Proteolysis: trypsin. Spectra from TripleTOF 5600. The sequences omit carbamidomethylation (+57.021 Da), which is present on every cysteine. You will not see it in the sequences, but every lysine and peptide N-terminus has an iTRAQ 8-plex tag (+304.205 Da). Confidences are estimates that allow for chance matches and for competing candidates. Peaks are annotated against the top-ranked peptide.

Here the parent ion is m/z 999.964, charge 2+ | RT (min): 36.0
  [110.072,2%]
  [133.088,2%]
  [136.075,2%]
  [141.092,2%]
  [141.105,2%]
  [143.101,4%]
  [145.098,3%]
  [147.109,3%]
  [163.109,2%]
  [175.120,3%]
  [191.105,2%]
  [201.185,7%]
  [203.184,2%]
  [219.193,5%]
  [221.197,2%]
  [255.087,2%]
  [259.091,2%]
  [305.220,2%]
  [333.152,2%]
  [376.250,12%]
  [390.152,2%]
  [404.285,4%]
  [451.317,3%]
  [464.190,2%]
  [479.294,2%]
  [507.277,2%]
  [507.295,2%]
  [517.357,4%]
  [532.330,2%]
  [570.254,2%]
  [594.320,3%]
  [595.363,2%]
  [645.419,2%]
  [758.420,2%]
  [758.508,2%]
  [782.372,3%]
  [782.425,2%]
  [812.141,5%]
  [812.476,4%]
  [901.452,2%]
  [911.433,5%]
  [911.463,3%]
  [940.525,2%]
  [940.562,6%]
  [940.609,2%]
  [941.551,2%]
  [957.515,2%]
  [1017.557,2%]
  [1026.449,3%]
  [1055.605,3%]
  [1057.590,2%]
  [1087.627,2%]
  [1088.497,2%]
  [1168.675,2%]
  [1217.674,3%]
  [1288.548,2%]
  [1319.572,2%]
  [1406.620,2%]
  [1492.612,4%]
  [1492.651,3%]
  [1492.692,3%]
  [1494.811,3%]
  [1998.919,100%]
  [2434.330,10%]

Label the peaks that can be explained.
y1 +R = 175.120, y6 = 782.372, y7 +E = 911.433, y8 +D = 1026.449, y12 = 1492.612, b1 +A = 376.250, b2 +M = 507.295, b3 +S = 594.320, b7 = 1088.497, b9 +EA = 1288.548, a2 = 479.294, prec = 1998.919, immonium Y = 136.075

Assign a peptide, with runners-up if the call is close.
1. AMSSYEDEAYEIMR (confidence 0.99)

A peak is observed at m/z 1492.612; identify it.
m/z 1492.612 is labelled y12, which refers to the last 12 residues (SSYEDEAYEIMR), charge 1+.

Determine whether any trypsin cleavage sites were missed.
Zero.